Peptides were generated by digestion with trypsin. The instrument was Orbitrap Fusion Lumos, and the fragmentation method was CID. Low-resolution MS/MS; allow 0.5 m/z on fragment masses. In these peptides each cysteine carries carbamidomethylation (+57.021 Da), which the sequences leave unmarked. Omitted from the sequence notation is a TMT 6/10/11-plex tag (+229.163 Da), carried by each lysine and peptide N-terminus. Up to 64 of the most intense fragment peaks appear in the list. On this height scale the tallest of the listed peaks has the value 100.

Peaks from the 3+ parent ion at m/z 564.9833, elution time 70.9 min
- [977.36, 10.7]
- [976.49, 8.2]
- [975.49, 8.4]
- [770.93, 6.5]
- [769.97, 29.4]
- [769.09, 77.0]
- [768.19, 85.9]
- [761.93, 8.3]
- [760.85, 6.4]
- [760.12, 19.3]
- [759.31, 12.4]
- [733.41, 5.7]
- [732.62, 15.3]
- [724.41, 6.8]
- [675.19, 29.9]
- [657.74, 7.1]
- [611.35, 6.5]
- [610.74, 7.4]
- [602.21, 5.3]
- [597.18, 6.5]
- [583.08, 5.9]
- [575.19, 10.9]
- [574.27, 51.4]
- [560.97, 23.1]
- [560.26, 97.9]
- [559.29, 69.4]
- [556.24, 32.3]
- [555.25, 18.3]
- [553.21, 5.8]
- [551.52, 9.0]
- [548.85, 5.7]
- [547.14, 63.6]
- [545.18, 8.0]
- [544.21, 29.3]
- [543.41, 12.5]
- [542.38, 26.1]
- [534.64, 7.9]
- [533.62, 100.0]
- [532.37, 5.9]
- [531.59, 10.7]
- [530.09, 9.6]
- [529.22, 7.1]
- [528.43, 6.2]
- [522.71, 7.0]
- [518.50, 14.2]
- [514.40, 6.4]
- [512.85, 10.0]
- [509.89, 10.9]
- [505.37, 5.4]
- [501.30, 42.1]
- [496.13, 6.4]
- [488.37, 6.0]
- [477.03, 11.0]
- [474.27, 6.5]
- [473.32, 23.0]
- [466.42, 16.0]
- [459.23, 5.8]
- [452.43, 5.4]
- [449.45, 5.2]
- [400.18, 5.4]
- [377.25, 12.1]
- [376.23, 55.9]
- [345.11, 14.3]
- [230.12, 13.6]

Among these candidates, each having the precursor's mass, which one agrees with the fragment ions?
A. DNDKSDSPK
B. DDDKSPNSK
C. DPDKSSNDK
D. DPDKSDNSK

Select A (DNDKSDSPK). Number of matched b and y ions: 11 for A, 9 for B, 6 for C and 5 for D.

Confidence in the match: very strong
Marked peaks: 376.23: y1 | 473.32: y2 | 560.26: y3 | 345.11: b1 | 459.23: b2 | 574.27: b3 | 466.42: b4(2+) | 509.89: b5(2+) | 610.74: b7(2+) | 542.38: y3-H2O | 556.24: b3-H2O | 675.19: y4 or y8(2+) | 559.29: precursor-H2O(3+) | 377.25: y1 13C | 474.27: y2 13C | 543.41: y3-H2O 13C | 575.19: b3 13C